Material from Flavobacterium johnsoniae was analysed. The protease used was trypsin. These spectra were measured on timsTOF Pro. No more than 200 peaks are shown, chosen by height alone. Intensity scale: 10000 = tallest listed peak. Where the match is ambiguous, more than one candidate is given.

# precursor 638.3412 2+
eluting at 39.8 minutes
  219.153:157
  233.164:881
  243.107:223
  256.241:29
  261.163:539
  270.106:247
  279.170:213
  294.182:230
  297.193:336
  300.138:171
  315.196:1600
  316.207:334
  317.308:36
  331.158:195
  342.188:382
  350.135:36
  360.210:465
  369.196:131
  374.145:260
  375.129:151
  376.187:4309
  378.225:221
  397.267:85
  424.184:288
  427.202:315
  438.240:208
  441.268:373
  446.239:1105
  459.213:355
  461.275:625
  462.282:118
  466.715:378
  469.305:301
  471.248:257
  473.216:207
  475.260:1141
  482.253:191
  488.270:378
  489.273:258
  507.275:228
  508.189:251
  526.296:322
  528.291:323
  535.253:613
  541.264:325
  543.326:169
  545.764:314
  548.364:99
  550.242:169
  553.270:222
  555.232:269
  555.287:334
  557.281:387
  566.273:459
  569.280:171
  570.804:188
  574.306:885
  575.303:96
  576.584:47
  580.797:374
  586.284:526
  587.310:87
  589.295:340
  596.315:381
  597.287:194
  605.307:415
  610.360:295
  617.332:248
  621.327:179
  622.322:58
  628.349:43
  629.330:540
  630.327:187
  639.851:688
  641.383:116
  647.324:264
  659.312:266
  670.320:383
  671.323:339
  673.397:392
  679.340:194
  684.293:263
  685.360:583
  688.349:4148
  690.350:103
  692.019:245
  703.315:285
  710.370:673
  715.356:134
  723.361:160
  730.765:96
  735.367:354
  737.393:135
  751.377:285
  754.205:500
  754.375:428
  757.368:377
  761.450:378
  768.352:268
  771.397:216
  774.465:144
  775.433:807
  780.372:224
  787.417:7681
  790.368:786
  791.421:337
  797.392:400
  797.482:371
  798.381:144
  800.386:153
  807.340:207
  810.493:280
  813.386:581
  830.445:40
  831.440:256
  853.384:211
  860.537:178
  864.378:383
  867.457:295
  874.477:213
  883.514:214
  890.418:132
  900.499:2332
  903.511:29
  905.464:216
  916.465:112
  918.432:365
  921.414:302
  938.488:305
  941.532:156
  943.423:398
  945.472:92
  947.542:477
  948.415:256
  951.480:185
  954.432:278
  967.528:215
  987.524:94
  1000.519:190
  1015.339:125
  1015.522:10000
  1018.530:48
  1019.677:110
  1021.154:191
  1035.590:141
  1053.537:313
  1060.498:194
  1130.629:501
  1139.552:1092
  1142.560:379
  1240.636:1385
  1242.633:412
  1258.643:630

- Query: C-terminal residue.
  K (lysine).

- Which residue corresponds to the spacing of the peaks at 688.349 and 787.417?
  The gap equals 99.068 and corresponds to valine (V), which has a residue mass of 99.068.

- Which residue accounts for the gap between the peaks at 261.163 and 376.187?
  Peak-to-peak difference 115.024; matches aspartate (D), residue mass 115.027.

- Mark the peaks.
  446.239 y4 | 574.306 y5 | 688.349 y6 | 787.417 y7 | 900.499 y8 | 1015.522 y9 | 261.163 b2 | 376.187 b3 | 830.445 b7 | 297.193 y3-H2O | 557.281 y5-NH3 | 685.360 b6-NH3 | 233.164 a2 | 629.330 precursor-H2O 2+ | 300.138 int. MPA | 473.216 int. VNQM

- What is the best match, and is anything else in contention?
  FLDIVNQMPAK
Posterior probability: 99%
Lower-ranked matches: none in contention

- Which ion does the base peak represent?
  The peak at m/z 1015.522 is y9: the last 9 residues (DIVNQMPAK), charge 1+.